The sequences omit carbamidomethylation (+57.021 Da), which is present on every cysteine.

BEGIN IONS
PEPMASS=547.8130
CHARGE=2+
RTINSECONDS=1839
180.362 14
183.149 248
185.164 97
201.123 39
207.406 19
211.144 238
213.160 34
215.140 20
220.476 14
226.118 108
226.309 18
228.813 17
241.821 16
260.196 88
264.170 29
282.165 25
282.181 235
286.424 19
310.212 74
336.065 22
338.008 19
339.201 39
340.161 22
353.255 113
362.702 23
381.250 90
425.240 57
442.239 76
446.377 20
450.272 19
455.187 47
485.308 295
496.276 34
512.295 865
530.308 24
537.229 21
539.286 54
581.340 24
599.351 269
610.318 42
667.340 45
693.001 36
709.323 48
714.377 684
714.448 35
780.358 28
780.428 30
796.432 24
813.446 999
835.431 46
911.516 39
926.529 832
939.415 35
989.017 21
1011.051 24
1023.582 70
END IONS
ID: APLVDNPQIK, probability 99%
Modifications: none
Elemental formula: C49H83N13O15
Calculated monoisotopic mass: 1093.6132 Da
Precursor mass error: -1.6 ppm
Share of listed intensity explained: 88%
Backbone bonds with an ion: 7 of 9
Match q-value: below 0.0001
Neutral mass: 1093.611 Da
What each peak is: {"int. PL-CO": 183.149, "int. LV-CO": 185.164, "int. PL": 211.144, "int. LV": 213.160, "int. PQ": 226.118, "y2": 260.196, "b3-H2O": 264.170, "b3": 282.181, "int. PLV": 310.212, "int. PQI": 339.201, "int. NPQ": 340.161, "a4": 353.255, "b4": 381.250, "int. PLVD": 425.240, "int. DNPQ": 455.187, "y4": 485.308, "b5": 496.276, "y9++": 512.295, "int. PLVDN": 539.286, "y5": 599.351, "b6": 610.318, "y6": 714.377, "y7": 813.446, "b8": 835.431, "y8": 926.529, "y9": 1023.582}

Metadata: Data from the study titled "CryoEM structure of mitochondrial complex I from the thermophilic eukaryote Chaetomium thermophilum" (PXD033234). Sample organism: Thermochaetoides thermophila. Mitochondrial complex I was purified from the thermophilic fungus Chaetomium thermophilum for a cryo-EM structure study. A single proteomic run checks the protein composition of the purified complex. Purified complex I reduced with TCEP, alkylated with IAA, digested on S-Trap, C18 desalted; nanoLC on 50 cm C18 column, 45 min gradient, Orbitrap Fusion Lumos data-dependent HCD. Sample conditions: material: purified mitochondrial complex I. Proteolytic enzyme: trypsin. Setup: Orbitrap Fusion Lumos, HCD.